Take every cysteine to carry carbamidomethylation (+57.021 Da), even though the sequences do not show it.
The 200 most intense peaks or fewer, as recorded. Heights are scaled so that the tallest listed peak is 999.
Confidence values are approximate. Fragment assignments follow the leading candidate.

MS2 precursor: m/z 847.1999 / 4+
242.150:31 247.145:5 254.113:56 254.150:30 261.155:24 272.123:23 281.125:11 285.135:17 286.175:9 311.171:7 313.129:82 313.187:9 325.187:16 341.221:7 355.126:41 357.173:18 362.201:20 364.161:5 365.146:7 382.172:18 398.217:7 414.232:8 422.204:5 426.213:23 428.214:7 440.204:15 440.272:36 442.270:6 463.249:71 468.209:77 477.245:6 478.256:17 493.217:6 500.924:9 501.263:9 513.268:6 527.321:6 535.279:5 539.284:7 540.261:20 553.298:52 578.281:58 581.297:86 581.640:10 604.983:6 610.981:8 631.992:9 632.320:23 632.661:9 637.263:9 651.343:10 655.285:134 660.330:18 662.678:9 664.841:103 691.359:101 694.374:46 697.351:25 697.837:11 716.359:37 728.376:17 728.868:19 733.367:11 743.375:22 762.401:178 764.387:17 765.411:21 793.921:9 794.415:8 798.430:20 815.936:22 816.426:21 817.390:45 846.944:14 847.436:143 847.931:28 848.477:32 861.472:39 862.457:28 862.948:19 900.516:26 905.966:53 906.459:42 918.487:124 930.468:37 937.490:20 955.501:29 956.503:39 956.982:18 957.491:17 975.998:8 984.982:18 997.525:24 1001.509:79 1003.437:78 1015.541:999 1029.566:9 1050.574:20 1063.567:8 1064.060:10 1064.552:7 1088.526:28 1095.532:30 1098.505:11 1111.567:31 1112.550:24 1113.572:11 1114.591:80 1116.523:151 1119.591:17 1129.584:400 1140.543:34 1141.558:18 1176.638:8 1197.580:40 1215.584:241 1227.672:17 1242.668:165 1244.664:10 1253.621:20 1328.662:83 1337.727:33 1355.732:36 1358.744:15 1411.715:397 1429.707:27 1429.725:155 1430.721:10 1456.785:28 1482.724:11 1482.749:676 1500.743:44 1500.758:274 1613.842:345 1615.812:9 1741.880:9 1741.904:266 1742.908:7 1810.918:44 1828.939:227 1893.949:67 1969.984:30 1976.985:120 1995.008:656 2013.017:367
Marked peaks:
261.155,y2
362.201,y3
463.249,y4
578.281,y5
691.359,y6
762.401,y7
861.472,y8
918.487,y9
1015.541,y10
1129.584,y11
1242.668,y12
1355.732,y13
1456.785,y14
1029.566,y20^2+
313.129,b2
426.213,b3
540.261,b4
655.285,b5
1003.437,b8
1116.523,b9
1215.584,b10
1328.662,b11
664.841,b11^2+
1429.725,b12
477.245,b12^3+
1500.758,b13
500.924,b13^3+
1613.842,b14
1741.904,b15
581.297,b15^3+
1828.939,b16
281.125,y5-NH3^2+
997.525,y10-H2O
1111.567,y11-H2O
1112.550,y11-NH3
1337.727,y13-H2O
637.263,b5-H2O
493.217,b8-H2O^2+
1098.505,b9-H2O
1197.580,b10-H2O
1411.715,b12-H2O
1482.749,b13-H2O
798.430,b14-H2O^2+
862.457,b15-H2O^2+
862.948,b15-NH3^2+
1810.918,b16-H2O
905.966,b16-H2O^2+
956.503,b17-H2O^2+
956.982,b17-NH3^2+
2013.017,b18-H2O
1063.567,b19-H2O^2+
285.135,a2
398.217,a3
1088.526,a9
242.150,int LQ
254.150,int PGV
286.175,int LTA
313.187,int ALQ
325.187,int LNP
341.221,int LLN
414.232,int TALQ
553.298,int PGVALD
501.263,b13^3+ isotope
957.491,b17-NH3^2+ isotope
1064.060,b19-H2O^2+ isotope
1430.721,b12 isotope
1742.908,b15 isotope
First choice: (+27.99)-HFINDPNHLVLTALQSTTLLNPGVALDTTNK
Match confidence: 0.85
Not ruled out: none close
Mods: formylation on the N-terminus; Formula: C150H241N41O48; Precursor mass error: +0.8 ppm; Matched intensity: 72%; Bond coverage: 26 of 30; Protein: Dihydroxyacetone kinase (SMACR_02626, A0A8S9A4M4); Location: 5-35; Measured neutral mass: 3384.770 Da; Residues whose order the peaks leave open: H1-F2, P6-H8, N30-K31

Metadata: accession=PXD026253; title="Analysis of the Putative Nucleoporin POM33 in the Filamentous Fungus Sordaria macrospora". The material is from Sordaria macrospora. Sample conditions: material: mycelium; medium: biomalt maize medium (BMM), liquid; time: 3 days growth; extract: anti-TagRFP-T pulldown, in-gel tryptic digest. The protein sample was treated with trypsin for digestion. Measurements were performed with Q Exactive HF as the instrument. Fragment m/z values are singly charged equivalents where a charge could be assigned, and as recorded otherwise.